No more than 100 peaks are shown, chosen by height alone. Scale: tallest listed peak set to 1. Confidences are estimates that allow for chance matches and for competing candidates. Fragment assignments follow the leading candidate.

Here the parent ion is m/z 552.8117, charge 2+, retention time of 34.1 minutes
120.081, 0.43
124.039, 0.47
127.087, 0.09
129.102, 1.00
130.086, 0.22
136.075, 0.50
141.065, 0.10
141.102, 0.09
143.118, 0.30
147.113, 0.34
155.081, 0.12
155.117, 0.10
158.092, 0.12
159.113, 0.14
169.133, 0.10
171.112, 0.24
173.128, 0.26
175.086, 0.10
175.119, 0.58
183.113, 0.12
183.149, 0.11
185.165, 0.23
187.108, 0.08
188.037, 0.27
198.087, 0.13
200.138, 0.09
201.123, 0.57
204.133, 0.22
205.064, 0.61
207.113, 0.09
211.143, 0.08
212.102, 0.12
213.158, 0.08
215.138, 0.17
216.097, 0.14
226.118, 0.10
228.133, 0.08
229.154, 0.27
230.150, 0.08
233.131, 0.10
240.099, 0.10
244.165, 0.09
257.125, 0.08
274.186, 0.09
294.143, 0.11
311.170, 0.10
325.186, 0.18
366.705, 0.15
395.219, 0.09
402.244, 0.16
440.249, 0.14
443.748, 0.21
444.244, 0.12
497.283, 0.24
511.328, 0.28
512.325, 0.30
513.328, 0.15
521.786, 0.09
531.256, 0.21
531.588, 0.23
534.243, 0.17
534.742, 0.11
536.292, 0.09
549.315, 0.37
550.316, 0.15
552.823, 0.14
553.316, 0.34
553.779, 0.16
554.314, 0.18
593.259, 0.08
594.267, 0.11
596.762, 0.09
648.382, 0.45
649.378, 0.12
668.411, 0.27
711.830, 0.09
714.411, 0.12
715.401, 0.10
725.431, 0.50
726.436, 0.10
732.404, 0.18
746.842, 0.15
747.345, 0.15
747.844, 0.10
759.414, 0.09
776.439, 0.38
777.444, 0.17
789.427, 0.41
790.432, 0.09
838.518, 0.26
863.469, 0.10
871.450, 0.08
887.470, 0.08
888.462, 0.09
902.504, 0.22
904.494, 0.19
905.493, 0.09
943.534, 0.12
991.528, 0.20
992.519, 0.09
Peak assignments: 175.119: y1 +R, 274.186: y2 +V, 402.244: y3 +Q, 549.315: y4 +F, 648.382: y5 +V, 776.439: y6 +Q, 904.494: y7 +Q, 991.528: y8 +S, 201.123: b2 +LS, 158.092: y1-NH3, 759.414: y6-NH3, 887.470: y7-NH3, 183.113: b2-H2O, 311.170: b3-H2O, 173.128: a2, 120.081: F immonium, 550.316: y4 isotope, 777.444: y6 isotope, 905.493: y7 isotope
Ranking:
1. LSQQVFQVR [0.99]
Mods: none | Theoretical neutral mass: 1103.6087 Da | Matched intensity: 24% | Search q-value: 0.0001 | Order taken from the database: none

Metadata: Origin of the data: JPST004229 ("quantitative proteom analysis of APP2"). Sample species: Arabidopsis thaliana. The study examines how Rubisco large subunit (RbcL) in Arabidopsis is processed at its N-terminus by chloroplast aminopeptidases (MetAP1C, AMPP2) and the acetyltransferase GNAT7. It asks how disrupting this pathway affects Rubisco assembly, stimulation and stability. This dataset is a quantitative proteome analysis related to AMPP2. Proteolytic enzyme: trypsin. Spectra were recorded on Orbitrap Exploris 480 using HCD fragmentation.